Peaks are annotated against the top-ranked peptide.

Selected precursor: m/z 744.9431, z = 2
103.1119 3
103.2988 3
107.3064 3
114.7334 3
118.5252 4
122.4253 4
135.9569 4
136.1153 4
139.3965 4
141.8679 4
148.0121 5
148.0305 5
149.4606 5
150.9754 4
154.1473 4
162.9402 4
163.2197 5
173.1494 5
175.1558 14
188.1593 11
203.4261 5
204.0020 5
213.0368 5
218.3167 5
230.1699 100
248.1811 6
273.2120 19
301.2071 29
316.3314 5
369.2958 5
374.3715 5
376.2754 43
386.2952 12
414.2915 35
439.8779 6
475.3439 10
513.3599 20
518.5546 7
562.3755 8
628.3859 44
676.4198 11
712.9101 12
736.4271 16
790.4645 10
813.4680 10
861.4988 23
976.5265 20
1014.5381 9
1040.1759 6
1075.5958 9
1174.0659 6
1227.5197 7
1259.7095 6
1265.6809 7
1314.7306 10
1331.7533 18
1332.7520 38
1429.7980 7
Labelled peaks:
y1	376.2754
y2	475.3439
y3	562.3755
y4	676.4198
y5	790.4645
y6	861.4988
y7	976.5265
y8	1075.5958
b1	301.2071
b2	414.2915
b3	513.3599
b4	628.3859
b6	813.4680
b8	1014.5381
a1	273.2120
a2	386.2952
precursor-NH3(2+)	736.4271
tag ion	230.1699
Shortlist:
- [TMT6plex]-ALVDANNSVK[TMT6plex]	high
PTMs: a TMT 6/10/11-plex tag on the N-terminus and a TMT 6/10/11-plex tag on K10
Formula: C59[13C]8H115N15[15N]2O20
Explained intensity: 61%
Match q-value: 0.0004
Protein's organism: Mus musculus
Residues whose order the peaks leave open: none

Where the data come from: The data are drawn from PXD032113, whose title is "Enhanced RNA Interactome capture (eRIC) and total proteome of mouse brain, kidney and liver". The sample was obtained from Mus musculus. The digest was prepared with trypsin. The data come from Orbitrap Fusion Lumos.